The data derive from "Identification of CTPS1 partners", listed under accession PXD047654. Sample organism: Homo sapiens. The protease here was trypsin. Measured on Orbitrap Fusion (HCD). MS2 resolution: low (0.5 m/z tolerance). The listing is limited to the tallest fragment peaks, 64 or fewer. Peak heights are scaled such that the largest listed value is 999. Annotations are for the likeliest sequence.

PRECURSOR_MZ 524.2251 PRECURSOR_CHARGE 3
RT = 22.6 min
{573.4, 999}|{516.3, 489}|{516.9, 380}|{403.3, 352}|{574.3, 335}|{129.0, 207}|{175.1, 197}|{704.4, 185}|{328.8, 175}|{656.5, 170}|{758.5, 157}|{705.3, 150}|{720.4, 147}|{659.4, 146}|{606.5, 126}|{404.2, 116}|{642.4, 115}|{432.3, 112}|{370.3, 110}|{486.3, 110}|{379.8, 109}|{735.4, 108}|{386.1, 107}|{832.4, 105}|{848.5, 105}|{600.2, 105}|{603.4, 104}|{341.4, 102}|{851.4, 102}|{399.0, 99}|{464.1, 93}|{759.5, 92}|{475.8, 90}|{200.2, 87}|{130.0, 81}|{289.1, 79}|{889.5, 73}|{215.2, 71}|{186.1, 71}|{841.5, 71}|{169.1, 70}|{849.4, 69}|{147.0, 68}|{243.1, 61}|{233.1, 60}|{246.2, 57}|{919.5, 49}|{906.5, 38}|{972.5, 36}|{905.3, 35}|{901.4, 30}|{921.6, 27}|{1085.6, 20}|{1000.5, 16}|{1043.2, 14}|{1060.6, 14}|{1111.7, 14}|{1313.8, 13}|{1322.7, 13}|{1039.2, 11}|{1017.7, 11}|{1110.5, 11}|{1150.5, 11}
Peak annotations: 175.1 (y1 +R) | 403.3 (y3 +NN) | 516.3 (y4 +I) | 573.4 (y5 +G) | 704.4 (y6 +M) | 832.4 (y8 +GA) | 889.5 (y9 +G) | 720.4 (y14++) | 464.1 (b4) | 370.3 (b7++ +AM[Oxidation]G) | 399.0 (b8++ +G) | 404.2 (y3 iso1) | 574.3 (y5 iso1)
Peptide candidates: {"MGQM[Oxidation]AM[Oxidation]GGAMGINNR": "favoured, 65%", "M[Oxidation]GQMAM[Oxidation]GGAMGINNR": "outside chance, 20%"}
Protein match: Non-POU domain-containing octamer-binding protein (NONO, Q15233)
Position in protein: 384-398
Taxon: Homo sapiens
Neutral mass: 1569.653 Da